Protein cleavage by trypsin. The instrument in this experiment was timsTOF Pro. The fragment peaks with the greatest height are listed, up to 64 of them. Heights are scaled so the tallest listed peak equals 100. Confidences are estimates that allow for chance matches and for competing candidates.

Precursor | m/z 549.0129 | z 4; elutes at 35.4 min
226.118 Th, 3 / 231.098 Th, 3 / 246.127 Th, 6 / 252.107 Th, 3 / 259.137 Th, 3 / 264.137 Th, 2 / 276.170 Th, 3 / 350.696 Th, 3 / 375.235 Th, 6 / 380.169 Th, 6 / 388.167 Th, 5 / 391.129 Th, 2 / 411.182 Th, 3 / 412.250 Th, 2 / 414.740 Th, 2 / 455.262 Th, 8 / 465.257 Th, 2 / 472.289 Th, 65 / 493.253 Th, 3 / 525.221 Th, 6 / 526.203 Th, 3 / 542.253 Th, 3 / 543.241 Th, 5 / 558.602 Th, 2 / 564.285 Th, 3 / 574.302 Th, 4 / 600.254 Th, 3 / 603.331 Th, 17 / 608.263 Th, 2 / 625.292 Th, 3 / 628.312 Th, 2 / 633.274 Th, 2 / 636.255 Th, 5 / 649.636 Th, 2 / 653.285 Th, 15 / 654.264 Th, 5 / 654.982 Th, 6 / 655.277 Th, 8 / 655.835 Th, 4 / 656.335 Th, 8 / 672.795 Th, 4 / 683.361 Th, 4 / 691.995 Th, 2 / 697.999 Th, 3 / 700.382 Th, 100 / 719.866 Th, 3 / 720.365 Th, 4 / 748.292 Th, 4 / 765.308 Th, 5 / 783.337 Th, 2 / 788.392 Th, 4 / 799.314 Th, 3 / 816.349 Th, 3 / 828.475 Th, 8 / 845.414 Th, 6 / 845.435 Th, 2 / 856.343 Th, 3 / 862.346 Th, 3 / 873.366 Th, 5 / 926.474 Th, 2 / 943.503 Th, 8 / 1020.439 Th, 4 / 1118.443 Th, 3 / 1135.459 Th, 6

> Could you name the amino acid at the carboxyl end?
R = arginine.

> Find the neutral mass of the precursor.
Evaluating 4 × (m/z − 1.00728) gives 2192.022 Da.

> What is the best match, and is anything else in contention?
{"TEC[Carbamidomethyl]INHQYGFDKPMPVTR": "confident"}

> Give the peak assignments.
mz,ion
276.170,y2
375.235,y3
472.289,y4
603.331,y5
700.382,y6
350.696,y6²⁺
828.475,y7
414.740,y7²⁺
943.503,y8
574.302,y10²⁺
655.835,y11²⁺
719.866,y12²⁺
788.392,y13²⁺
845.414,y14²⁺
654.982,y16³⁺
697.999,y17³⁺
231.098,b2
391.129,b3
259.137,y2-NH3
455.262,y4-NH3
683.361,y6-NH3
926.474,y8-NH3
380.169,internal-NHQ
388.167,internal-C[Carbamidomethyl]IN
493.253,internal-INHQ
525.221,internal-C[Carbamidomethyl]INH
720.365,y12²⁺ M+1

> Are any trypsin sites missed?
No site was missed.